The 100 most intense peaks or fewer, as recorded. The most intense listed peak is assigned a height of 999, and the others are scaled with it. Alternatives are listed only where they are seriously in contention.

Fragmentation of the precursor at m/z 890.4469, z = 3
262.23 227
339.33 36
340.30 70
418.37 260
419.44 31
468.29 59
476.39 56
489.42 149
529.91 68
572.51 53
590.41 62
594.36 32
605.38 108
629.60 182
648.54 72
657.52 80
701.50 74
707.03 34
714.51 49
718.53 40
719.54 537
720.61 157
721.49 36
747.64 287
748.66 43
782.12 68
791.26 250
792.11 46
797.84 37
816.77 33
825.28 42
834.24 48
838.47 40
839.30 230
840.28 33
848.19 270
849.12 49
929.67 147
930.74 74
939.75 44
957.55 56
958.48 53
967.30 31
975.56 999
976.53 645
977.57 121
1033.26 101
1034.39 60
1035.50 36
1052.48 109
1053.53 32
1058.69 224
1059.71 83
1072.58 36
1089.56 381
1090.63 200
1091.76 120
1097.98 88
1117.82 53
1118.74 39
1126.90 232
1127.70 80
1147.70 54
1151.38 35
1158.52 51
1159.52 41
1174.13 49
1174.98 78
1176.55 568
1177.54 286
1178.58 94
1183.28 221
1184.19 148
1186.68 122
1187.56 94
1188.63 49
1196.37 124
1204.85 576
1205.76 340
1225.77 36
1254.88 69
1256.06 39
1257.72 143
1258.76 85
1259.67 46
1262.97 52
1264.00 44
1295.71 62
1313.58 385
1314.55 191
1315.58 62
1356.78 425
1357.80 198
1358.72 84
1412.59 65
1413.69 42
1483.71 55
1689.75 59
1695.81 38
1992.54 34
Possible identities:
* [+304.2054]-LATEPLEQAVHSNPSGEEVDSR [confident]
Share of listed intensity explained: 73%
Cleavages seen: 15 of 21
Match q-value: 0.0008
Residues the ladder does not order: P5-L6, P14-E17, V19-D20, S21-R22
Marked peaks:
m/z 262.23: y2
m/z 418.37: b1
m/z 419.44: b1 13C
m/z 476.39: y4
m/z 489.42: b2
m/z 572.51: b3-H2O
m/z 590.41: b3
m/z 605.38: y5
m/z 629.60: b9++
m/z 657.52: y12++
m/z 701.50: b4-H2O
m/z 707.03: y13++
m/z 719.54: b4
m/z 720.61: b4 13C
m/z 747.64: b11++
m/z 782.12: b12-H2O++
m/z 791.26: b12++
m/z 839.30: b13-H2O++
m/z 848.19: b13++
m/z 929.67: b6
m/z 930.74: b6 13C
m/z 957.55: y9-H2O
m/z 975.56: y9
m/z 976.53: y9 13C
m/z 1033.26: b17++
m/z 1058.69: b7
m/z 1059.71: b7 13C
m/z 1072.58: y10-NH3
m/z 1089.56: y10
m/z 1090.63: y10 13C
m/z 1097.98: b18++
m/z 1126.90: y21++
m/z 1176.55: y11
m/z 1177.54: y11 13C
m/z 1186.68: b8
m/z 1187.56: b8 13C
m/z 1204.85: b20++
m/z 1257.72: b9
m/z 1258.76: b9 13C
m/z 1313.58: y12
m/z 1314.55: y12 13C
m/z 1356.78: b10
m/z 1357.80: b10 13C
m/z 1412.59: y13
m/z 1413.69: y13 13C
m/z 1483.71: y14

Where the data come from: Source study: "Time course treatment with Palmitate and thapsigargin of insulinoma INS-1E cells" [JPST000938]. The sample originates from Rattus rattus. Proteolysis was carried out with trypsin. MS/MS on LTQ Orbitrap Velos, fragmentation by CID. Expect fragment mass errors of up to 0.5 m/z.